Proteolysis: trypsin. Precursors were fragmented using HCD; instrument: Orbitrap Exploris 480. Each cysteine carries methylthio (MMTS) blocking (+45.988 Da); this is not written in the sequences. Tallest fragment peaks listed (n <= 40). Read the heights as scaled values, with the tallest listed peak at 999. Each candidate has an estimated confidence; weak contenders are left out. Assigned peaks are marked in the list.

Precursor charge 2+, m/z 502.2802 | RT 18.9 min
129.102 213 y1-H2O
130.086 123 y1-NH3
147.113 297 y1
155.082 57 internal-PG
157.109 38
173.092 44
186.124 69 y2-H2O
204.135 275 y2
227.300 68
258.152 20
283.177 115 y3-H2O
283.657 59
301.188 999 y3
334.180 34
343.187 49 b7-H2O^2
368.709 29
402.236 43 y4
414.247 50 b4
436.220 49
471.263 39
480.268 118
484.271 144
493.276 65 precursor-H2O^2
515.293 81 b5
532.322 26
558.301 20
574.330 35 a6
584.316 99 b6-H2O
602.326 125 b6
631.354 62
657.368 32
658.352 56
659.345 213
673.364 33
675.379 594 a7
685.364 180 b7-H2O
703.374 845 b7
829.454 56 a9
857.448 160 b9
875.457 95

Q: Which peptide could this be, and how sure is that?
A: RTGVTSTPGK [confident, 99%]